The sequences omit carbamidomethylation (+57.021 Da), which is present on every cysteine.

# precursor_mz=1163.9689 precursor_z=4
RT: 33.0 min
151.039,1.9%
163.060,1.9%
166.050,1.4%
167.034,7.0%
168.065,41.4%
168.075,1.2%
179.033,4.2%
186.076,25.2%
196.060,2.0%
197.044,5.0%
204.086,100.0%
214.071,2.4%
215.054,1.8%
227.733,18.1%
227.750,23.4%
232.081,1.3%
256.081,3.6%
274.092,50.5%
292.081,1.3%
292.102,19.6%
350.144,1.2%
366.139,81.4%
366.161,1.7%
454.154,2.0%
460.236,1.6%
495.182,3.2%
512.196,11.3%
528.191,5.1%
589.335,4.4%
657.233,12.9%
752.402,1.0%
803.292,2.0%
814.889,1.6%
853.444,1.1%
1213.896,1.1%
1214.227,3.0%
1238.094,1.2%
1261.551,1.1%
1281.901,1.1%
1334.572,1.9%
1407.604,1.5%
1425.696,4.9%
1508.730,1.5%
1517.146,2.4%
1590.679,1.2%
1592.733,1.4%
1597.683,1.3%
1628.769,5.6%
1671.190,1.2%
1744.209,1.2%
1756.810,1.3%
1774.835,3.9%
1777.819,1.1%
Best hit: NESLETYPLTMK carrying about 3227 Da of N-glycan of unsettled composition [high, 90%]
Measured neutral mass: 4651.846 Da
Peak identities: 589.335 = y5, 752.402 = y6, 853.444 = y7, 168.065 = HexNAc-2H2O, 186.076 = HexNAc-H2O, 204.086 = HexNAc, 274.092 = NeuAc-H2O, 292.102 = NeuAc, 366.139 = HexHexNAc, 512.196 = HexHexNAcFuc, 528.191 = Hex2HexNAc, 657.233 = HexHexNAcNeuAc, 814.889 = Y1^2+, 1425.696 = Y0, 1628.769 = Y1, 1774.835 = Y1+Fuc

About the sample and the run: Digest: trypsin. The experiment used HCD for fragmentation.